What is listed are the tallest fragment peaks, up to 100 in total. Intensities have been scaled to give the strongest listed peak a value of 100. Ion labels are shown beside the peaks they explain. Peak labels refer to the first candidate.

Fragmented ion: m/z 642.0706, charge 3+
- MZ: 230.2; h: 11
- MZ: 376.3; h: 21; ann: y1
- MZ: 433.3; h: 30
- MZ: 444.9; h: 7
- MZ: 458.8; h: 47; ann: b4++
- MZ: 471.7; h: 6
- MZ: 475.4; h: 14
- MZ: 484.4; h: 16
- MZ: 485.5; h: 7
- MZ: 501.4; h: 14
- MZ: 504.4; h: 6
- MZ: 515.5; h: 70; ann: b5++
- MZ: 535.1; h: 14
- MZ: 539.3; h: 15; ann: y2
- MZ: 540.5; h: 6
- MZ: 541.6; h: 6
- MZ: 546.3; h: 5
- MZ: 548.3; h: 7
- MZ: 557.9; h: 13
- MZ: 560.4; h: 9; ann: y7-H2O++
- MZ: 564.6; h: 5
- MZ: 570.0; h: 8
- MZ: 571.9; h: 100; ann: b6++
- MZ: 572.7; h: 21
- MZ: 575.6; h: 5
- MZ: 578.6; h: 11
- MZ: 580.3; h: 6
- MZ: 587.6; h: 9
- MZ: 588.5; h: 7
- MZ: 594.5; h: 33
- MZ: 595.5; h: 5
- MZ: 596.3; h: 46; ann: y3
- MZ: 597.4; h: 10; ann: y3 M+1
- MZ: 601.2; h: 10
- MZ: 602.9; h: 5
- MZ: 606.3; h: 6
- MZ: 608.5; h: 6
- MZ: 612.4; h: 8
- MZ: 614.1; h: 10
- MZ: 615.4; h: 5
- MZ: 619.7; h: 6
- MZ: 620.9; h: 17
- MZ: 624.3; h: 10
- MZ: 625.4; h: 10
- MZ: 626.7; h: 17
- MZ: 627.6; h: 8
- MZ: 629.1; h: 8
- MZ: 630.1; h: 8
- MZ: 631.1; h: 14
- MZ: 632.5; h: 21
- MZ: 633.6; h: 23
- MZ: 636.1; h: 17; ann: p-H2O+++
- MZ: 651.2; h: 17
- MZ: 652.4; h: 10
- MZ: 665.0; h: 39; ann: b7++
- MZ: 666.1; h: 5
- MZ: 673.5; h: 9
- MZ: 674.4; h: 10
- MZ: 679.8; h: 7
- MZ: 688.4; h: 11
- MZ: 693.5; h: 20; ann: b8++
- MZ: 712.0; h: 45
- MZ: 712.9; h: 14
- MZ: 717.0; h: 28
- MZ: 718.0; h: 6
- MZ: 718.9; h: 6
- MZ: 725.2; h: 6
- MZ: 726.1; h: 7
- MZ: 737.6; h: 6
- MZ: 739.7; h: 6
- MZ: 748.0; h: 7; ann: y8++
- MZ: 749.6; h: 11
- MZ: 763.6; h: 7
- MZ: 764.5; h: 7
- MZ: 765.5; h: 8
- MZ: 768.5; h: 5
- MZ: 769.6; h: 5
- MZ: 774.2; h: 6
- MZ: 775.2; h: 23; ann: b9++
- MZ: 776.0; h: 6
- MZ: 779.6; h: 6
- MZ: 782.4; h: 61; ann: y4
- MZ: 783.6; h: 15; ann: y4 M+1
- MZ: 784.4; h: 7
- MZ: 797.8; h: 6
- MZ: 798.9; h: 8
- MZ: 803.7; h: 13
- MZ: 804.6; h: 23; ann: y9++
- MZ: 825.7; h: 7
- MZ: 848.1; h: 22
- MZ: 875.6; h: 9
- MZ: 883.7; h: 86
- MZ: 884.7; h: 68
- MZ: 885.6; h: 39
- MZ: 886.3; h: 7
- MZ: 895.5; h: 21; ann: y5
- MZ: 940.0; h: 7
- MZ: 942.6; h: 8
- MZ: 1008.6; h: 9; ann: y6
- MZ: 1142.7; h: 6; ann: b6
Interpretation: [TMT6plex]-SLK[TMT6plex]ELLWGYK[TMT6plex]
Posterior probability: 99%
Not ruled out: none close
Modified residues: a TMT 6/10/11-plex tag on the N-terminus, a TMT 6/10/11-plex tag on K3 and a TMT 6/10/11-plex tag on K10
Chemical formula: C84[13C]12H153N16[15N]3O21
Theoretical neutral mass: 1923.1802 Da
Precursor mass error: +5.1 ppm
Cleavages seen: 8 of 9
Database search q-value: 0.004
Protein: Platelet glycoprotein 4 (Cd36, Q08857)
Position in protein: 174-183
Measured neutral mass: 1923.190 Da

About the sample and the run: The material is from Mus musculus. Digestion was done with trypsin. Spectra were recorded on LTQ Orbitrap Velos using CID fragmentation. Fragment masses are of low resolution, good to about 0.5 m/z.